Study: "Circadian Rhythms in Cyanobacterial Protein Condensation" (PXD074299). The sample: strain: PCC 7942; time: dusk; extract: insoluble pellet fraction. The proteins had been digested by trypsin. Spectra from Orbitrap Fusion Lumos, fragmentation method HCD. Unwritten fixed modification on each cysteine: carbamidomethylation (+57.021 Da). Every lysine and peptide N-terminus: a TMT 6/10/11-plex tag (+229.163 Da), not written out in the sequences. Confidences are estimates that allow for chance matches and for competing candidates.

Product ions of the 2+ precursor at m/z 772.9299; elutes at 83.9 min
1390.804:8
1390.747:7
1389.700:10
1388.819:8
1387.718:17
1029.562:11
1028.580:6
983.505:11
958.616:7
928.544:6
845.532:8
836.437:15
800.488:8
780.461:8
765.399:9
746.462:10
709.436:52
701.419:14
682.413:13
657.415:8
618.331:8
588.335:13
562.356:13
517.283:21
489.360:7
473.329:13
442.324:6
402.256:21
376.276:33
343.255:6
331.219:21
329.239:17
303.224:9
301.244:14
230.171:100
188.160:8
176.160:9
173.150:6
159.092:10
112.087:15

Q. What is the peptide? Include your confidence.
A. TADTFAFWK
Reliability: confident
Alternative assignments: -

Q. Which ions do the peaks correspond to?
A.
imm. W: 159.09
tag ion: 230.17
a1: 303.22
b1: 331.22
y1: 376.28
b2: 402.26
b3: 517.28
y2: 562.36
b4: 618.33
b5: 765.40
y4: 780.46
b6: 836.44
b7: 983.51
y6: 1028.58
Likely co-fragmented peptide: TAWLVQELK [z=2] - y2 489.36, b3 588.34, b4 701.42, y4 746.46, b5 800.49, y5 845.53, b6 928.54, y6 958.62